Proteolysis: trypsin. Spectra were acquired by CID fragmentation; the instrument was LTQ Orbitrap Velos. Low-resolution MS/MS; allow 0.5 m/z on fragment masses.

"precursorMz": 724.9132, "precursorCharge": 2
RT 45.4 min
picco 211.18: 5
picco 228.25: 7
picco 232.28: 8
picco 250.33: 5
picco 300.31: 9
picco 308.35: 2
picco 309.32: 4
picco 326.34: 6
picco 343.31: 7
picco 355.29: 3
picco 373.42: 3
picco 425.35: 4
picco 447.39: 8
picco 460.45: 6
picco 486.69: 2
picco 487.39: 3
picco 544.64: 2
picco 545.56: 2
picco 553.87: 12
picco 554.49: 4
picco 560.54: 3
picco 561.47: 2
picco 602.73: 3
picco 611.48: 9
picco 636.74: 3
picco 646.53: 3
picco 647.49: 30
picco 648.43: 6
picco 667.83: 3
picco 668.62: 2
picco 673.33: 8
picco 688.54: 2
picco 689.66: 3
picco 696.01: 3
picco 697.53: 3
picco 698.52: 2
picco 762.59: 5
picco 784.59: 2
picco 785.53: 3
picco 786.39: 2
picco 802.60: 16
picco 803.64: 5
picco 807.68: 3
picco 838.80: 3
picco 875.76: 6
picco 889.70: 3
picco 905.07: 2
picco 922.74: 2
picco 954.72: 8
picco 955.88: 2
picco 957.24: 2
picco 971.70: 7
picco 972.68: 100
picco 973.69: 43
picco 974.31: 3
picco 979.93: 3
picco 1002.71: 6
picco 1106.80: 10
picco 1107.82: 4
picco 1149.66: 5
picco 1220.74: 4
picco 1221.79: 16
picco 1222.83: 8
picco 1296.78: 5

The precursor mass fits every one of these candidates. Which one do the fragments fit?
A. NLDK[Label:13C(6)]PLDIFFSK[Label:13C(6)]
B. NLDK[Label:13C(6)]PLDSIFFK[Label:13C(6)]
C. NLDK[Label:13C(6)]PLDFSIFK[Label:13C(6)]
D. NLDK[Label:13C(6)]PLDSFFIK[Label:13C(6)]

Choice B, NLDK[Label:13C(6)]PLDSIFFK[Label:13C(6)]. Counting the matched b and y ions gives 15 for A, 20 for B, 17 for C and 17 for D.

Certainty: firm
Ions assigned: 300.31 (y2), 447.39 (y3), 560.54 (y4), 647.49 (y5), 762.59 (y6), 875.76 (y7), 972.68 (y8), 1106.80 (y9), 553.87 (y9^2), 1221.79 (y10), 611.48 (y10^2), 228.25 (b2), 343.31 (b3), 802.60 (b7), 889.70 (b8), 1002.71 (b9), 1149.66 (b10), 1296.78 (b11), 954.72 (y8-H2O), 211.18 (b2-NH3), 326.34 (b3-NH3), 460.45 (b4-NH3), 784.59 (b7-H2O), 785.53 (b7-NH3), 648.43 (y5 isotope), 803.64 (b7 isotope), 955.88 (y8-H2O isotope), 973.69 (y8 isotope), 1107.82 (y9 isotope), 1222.83 (y10 isotope)